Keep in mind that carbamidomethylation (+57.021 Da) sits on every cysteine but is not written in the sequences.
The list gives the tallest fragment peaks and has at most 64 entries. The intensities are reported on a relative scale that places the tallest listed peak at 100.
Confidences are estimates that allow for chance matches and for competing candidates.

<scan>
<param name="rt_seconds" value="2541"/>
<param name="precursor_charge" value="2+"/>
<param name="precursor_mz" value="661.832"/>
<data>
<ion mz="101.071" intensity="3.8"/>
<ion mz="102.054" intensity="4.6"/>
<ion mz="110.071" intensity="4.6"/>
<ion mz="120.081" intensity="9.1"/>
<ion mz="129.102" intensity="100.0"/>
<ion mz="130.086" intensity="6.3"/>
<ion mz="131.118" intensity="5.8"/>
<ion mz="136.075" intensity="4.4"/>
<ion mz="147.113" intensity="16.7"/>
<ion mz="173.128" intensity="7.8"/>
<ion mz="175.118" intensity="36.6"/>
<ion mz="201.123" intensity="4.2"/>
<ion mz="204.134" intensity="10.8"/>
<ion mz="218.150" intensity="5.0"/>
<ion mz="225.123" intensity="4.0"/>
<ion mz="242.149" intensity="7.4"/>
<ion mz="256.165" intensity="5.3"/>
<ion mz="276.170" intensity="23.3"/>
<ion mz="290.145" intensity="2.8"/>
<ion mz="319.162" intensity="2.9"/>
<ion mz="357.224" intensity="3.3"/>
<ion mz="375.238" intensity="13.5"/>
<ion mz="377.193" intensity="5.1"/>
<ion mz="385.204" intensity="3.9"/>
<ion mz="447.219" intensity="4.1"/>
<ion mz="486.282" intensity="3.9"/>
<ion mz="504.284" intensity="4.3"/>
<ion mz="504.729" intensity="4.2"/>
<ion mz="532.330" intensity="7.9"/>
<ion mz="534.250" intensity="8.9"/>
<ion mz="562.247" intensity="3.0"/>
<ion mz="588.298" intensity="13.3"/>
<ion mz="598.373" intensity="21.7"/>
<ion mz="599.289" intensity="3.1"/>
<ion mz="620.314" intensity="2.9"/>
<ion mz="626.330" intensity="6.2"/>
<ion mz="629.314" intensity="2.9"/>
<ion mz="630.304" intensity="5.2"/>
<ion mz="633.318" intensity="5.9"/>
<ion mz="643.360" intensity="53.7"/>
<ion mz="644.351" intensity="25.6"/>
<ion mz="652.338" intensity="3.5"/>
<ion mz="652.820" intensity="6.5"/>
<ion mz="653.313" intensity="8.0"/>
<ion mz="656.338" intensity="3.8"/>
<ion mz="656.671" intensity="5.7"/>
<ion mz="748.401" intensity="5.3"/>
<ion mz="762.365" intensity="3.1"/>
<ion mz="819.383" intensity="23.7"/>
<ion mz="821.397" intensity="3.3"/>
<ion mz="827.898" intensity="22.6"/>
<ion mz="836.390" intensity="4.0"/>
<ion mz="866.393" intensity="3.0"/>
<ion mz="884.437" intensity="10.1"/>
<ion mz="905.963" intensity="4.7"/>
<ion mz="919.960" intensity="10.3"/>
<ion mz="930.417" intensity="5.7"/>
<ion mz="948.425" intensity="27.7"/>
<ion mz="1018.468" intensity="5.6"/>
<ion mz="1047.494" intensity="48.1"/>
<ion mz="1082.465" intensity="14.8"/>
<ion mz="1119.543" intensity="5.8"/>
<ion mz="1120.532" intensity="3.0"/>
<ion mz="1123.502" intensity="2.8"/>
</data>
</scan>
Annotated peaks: 147.11 y(1) +K | 204.13 y(2) +G | 319.16 y(3) +D | 447.22 y(5) +GA | 534.25 y(6) +S | 633.32 y(7) +V | 762.37 y(8) +E | 819.38 y(9) +G | 948.43 y(10) +E | 1047.49 y(11) +V | 588.30 y(12)^2+ +K | 276.17 b(2) +FK | 375.24 b(3) +V | 504.28 b(4) +E | 129.10 y(1)-H2O | 130.09 y(1)-NH3 | 930.42 y(10)-H2O | 357.22 b(3)-H2O | 652.82 p-H2O^2+ | 653.31 p-NH3^2+ | 102.05 E immonium | 120.08 F immonium
Plausible peptides: {"FKVEGEVSGADGK": "99%"}
Formula: C57H91N15O21
Calculated mass: 1321.6514 Da
Cleavages seen: 11 of 12
Residues the ladder does not order: G9-A10

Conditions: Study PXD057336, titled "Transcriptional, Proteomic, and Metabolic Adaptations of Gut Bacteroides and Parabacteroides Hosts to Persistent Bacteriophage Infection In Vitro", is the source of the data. Proteolysis: trypsin. The instrument in this experiment was Orbitrap Exploris 480; ions were fragmented by HCD.